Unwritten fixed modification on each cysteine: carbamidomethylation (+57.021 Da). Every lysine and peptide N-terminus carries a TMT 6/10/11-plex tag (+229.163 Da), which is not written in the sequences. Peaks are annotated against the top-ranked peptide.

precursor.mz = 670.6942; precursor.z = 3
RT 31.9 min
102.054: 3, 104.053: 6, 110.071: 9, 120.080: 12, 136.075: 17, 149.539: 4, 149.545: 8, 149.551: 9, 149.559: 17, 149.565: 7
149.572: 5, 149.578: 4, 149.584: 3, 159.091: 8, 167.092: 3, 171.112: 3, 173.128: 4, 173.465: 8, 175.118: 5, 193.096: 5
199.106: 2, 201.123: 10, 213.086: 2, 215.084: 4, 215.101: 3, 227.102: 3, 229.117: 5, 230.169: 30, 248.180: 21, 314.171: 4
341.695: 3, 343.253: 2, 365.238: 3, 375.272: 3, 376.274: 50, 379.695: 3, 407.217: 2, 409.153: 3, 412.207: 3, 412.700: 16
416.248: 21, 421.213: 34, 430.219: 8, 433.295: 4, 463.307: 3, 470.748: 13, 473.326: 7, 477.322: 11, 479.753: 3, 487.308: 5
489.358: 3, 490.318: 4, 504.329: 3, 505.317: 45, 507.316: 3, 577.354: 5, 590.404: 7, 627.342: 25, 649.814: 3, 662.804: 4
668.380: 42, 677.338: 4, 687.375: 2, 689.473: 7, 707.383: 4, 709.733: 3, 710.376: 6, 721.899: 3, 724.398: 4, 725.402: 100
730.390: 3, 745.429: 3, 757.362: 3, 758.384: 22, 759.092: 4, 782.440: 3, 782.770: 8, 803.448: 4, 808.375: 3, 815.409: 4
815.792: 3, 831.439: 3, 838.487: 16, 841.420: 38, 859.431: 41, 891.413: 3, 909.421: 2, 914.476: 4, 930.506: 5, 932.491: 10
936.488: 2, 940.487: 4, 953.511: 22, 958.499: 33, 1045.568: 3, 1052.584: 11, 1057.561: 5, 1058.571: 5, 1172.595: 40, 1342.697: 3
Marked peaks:
  102.054 Imm-E
  104.053 Imm-M
  136.075 Imm-Y
  159.091 Imm-W
  171.112 IG internal
  173.128 TV-CO internal
  201.123 TV internal
  215.101 VD internal
  229.117 DI internal
  230.169 whole tag
  314.171 VVD internal
  376.274 y1+
  416.248 b1+
  487.308 y2-H2O+
  505.317 y2+
  627.342 b3+
  668.380 y3+
  707.383 y4-H2O+
  725.402 y4+
  730.390 a4+
  758.384 b4+
  831.439 a5+
  838.487 y5+
  841.420 b5-H2O+
  859.431 b5+
  930.506 a6+
  936.488 y6-NH3+
  940.487 b6-H2O+
  953.511 y6+
  958.499 b6+
  1052.584 y7+
  1057.561 b7+
  1058.571 b7+ isotope
  1172.595 b8+
  1342.697 b10+
Hits:
  WPNMTVVDIGYEK	99%
Modified residues: only the fixed ones | Elemental formula: C87[13C]8H146N18[15N]2O25S | Monoisotopic mass: 2009.0698 Da | Mass error: -4.5 ppm | Matched intensity: 63% | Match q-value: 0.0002 | Protein match: Putative chromatin structure remodeling complex protein (CTHT_0037900, G0S882) | Measured neutral mass: 2009.061 Da | Residues whose order the peaks leave open: P2-N3

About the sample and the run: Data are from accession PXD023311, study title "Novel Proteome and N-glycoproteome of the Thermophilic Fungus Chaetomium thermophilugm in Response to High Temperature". The sample material stems from Thermochaetoides thermophila. Protease used: trypsin. Spectra were recorded on Q Exactive Plus using HCD fragmentation.